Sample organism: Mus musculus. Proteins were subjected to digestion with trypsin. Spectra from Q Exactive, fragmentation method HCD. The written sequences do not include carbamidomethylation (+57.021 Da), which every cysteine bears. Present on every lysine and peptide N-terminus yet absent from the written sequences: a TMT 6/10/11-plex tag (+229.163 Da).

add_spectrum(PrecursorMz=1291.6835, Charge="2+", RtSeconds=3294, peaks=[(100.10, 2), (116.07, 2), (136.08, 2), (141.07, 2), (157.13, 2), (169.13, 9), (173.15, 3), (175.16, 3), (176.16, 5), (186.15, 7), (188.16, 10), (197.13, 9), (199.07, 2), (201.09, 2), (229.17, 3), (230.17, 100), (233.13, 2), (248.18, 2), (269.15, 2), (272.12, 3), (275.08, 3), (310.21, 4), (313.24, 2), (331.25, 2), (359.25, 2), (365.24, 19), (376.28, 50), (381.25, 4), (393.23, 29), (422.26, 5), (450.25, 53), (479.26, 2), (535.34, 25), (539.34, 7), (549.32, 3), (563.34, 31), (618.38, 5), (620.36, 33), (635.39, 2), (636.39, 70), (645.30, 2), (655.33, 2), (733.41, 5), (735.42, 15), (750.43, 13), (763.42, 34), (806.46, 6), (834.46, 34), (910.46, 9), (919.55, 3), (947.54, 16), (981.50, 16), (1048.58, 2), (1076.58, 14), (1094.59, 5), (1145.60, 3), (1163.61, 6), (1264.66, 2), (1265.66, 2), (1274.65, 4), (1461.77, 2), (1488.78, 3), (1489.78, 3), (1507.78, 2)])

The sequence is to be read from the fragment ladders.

Charge 2+ and m/z 1291.6835 put the neutral mass of the precursor at 2581.352 Da.

Start at 19.018 (water plus a proton) and follow the y series from the C-terminus:
y1 376.28: +357.26 = K(+229.16)
y2 539.34: +163.06 = Y
y3 636.39: +97.05 = P
y4 750.43: +114.04 = N
y5 910.46: +160.03 = C(+57.02)
y6 981.50: +71.04 = A
y7 1094.59: +113.09 = L/I
Gap from the last y ion to MH+: 1487.77 = a stretch that the mass alone does not identify

Reading from the N-terminal end, the b series starts at a proton (1.007):
b1 393.23: +392.22 = Y with the terminal +229.16
b2 450.25: +57.02 = G
b3 563.34: +113.09 = L/I
b4 620.36: +57.02 = G
b5 763.42: +143.06 = E(+14.02)
b6 834.46: +71.04 = A
b7 947.54: +113.08 = L/I
b8 1076.58: +129.04 = E
b9 1163.61: +87.03 = S
b? 1488.78: +325.17 = a stretch that the mass alone does not identify

Putting the steps together: YGLGE[Methyl]ALES{325.17}LACNPYK. This is not a full sequence. Mass does not tell L from I, so L stands for either.

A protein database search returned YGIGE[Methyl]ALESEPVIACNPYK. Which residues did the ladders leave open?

EPV accounts for the 325.17 gap (calc. 325.164).
Whole peptide: calculated 2581.350 Da, measured 2581.352.

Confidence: good
What each peak is: 376.28 [y1], 539.34 [y2], 636.39 [y3], 750.43 [y4], 910.46 [y5], 981.50 [y6], 1094.59 [y7], 393.23 [b1], 450.25 [b2], 563.34 [b3], 620.36 [b4], 763.42 [b5], 834.46 [b6], 947.54 [b7], 1076.58 [b8], 1163.61 [b9], 1488.78 [b12], 359.25 [y1-NH3], 618.38 [y3-H2O], 733.41 [y4-NH3], 1145.60 [b9-H2O], 1274.65 [b10-H2O], 365.24 [a1], 422.26 [a2], 535.34 [a3], 735.42 [a5], 806.46 [a6], 919.55 [a7], 1048.58 [a8], 169.13 [int(PV-CO)], 197.13 [int(PV)], 201.09 [int(GE[Methyl])], 272.12 [int(GE[Methyl]A)], 275.08 [int(CN)], 310.21 [int(PVI)], 381.25 [int(PVIA)], 655.33 [int(PVIACN)], 136.08 [immonium Y], 230.17 [cleaved tag], 1489.78 [b12 iso1]